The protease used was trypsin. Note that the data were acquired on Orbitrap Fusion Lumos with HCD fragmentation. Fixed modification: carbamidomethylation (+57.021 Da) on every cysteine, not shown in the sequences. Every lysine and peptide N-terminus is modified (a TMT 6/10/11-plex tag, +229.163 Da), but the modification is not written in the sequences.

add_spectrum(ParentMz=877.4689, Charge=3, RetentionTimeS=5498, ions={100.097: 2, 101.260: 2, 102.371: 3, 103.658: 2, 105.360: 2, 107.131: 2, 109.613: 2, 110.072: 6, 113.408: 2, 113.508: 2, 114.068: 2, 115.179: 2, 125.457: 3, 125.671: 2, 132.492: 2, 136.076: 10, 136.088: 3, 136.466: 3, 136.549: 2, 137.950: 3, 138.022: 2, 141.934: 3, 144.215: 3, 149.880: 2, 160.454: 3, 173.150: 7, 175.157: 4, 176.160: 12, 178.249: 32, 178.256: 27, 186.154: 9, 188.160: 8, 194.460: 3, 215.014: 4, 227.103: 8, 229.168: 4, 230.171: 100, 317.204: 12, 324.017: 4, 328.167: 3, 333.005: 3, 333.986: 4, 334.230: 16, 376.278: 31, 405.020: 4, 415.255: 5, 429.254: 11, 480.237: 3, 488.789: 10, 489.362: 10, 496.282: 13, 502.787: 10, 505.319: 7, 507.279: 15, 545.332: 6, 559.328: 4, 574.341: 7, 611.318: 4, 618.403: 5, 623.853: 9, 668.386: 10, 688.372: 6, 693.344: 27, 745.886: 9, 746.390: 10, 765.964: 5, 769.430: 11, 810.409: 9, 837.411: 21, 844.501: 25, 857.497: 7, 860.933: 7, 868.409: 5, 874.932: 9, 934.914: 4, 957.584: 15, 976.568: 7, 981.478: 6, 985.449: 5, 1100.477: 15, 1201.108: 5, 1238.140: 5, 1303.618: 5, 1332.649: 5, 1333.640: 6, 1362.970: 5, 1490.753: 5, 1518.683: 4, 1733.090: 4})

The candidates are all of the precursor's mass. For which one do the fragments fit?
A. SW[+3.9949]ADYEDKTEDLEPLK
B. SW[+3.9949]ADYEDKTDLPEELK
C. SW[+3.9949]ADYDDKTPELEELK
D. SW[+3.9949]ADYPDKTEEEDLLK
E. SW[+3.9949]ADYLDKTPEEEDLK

Result: B, SW[+3.9949]ADYEDKTDLPEELK.

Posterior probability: 90%
Fragment ions:
376.278 → y1
489.362 → y2
618.403 → y3
844.501 → y5
957.584 → y6
765.964 → y9^2+
317.204 → b1
507.279 → b2
693.344 → b4
985.449 → b6
1100.477 → b7
837.411 → b10^2+
574.341 → int DKT
136.076 → Y immonium
230.171 → whole tag